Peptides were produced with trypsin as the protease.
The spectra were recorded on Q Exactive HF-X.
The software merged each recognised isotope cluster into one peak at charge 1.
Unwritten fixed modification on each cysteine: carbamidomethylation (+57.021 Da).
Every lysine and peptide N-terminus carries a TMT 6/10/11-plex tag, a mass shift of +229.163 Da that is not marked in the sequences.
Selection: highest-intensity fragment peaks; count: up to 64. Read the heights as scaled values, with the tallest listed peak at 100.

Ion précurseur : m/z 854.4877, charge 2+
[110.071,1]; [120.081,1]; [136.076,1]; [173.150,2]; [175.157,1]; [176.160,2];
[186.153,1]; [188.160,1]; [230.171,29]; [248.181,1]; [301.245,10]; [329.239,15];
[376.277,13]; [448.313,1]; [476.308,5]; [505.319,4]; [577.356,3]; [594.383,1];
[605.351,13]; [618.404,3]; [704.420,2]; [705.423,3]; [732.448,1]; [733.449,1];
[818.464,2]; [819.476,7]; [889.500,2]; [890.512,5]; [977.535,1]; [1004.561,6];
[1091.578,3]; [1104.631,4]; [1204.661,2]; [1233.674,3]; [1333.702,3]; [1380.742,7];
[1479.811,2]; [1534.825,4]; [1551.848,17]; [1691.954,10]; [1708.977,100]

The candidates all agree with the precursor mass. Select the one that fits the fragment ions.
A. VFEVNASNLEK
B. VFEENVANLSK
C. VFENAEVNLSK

Choice A, VFEVNASNLEK. Matching the b and y ions to the spectrum gives 13 for A, 4 for B and 4 for C.

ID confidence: near certain
Matched peaks: y1 +K (376.277), y2 +E (505.319), y3 +L (618.404), y4 +N (732.448), y5 +S (819.476), y6 +A (890.512), y7 +N (1004.561), b1 +V (329.239), b2 +F (476.308), b3 +E (605.351), b4 +V (704.420), b5 +N (818.464), b6 +A (889.500), a1 (301.245), a2 (448.313), a3 (577.356), Imm-F (120.081), cleaved tag (230.171)